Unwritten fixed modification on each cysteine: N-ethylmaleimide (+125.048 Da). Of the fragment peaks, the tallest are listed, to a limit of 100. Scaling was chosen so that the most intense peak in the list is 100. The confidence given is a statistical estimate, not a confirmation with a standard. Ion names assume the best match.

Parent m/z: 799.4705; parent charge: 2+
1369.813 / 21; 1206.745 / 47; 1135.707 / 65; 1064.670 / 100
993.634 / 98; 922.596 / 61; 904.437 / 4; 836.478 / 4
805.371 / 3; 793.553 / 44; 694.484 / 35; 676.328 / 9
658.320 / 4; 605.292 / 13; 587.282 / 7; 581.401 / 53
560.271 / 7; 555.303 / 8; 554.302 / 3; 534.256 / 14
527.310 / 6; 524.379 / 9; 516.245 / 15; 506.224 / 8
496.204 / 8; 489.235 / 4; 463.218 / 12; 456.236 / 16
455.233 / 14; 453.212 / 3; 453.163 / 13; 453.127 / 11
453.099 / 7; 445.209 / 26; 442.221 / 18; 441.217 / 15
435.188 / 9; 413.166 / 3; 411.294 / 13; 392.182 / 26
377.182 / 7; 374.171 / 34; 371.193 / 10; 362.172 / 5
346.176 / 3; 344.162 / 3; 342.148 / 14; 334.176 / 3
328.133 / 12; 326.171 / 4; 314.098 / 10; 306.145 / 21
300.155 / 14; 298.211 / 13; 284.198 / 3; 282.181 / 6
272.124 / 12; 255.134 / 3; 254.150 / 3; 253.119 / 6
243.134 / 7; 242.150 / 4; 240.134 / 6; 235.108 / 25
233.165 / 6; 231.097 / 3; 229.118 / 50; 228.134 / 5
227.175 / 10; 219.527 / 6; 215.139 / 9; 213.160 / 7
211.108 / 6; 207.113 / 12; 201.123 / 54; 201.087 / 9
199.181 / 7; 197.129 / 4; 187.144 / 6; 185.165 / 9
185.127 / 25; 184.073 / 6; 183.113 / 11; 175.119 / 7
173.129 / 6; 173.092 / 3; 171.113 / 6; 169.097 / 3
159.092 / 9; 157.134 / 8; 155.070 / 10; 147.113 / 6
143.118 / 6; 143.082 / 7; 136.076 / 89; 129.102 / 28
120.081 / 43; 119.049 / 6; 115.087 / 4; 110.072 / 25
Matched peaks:
| m/z | ion |
|---|---|
| 185.127 | y1 +R(+10.01) |
| 298.211 | y2 +L |
| 411.294 | y3 +I |
| 524.379 | y4 +L |
| 581.401 | y5 +G |
| 694.484 | y6 +L |
| 793.553 | y7 +V |
| 922.596 | y8 +E |
| 993.634 | y9 +A |
| 1064.670 | y10 +A |
| 1135.707 | y11 +A |
| 1206.745 | y12 +A |
| 1369.813 | y13 +Y |
| 229.118 | b2 +EV |
| 392.182 | b3 +Y |
| 463.218 | b4 +A |
| 534.256 | b5 +A |
| 605.292 | b6 +A |
| 676.328 | b7 +A |
| 805.371 | b8 +E |
| 904.437 | b9 +V |
| 211.108 | b2-H2O |
| 374.171 | b3-H2O |
| 445.209 | b4-H2O |
| 516.245 | b5-H2O |
| 587.282 | b6-H2O |
| 658.320 | b7-H2O |
| 201.123 | a2 |
| 115.087 | internal-AA-CO |
| 143.082 | internal-AA |
| 143.118 | internal-LG-CO |
| 171.113 | internal-LG |
| 173.092 | internal-AE-CO |
| 185.165 | internal-VL-CO |
| 199.181 | internal-LI-CO |
| 201.087 | internal-AE |
| 207.113 | internal-YA-CO |
| 213.160 | internal-VL |
| 227.175 | internal-LI |
| 235.108 | internal-YA |
| 272.124 | internal-AAE |
| 284.198 | internal-LGL |
| 300.155 | internal-AEV |
| 306.145 | internal-YAA |
| 334.176 | internal-VYA |
| 371.193 | internal-AAEV |
| 377.182 | internal-YAAA |
| 136.076 | imm(Y) |
Call: EVYAAAAEVLGLILR(+10.01)
How sure: 90%
Modified residues: a heavy SILAC label on R15; Chemical formula: C67[13C]6H122N14[15N]4O21; Theoretical neutral mass: 1596.9115 Da; Bonds covered: 13 of 14; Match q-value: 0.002; Observed mass: 1596.926 Da; Stretches of unproven order: E1-V2

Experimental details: Protein cleavage by trypsin. Spectra were acquired by HCD fragmentation; the instrument was Q Exactive HF.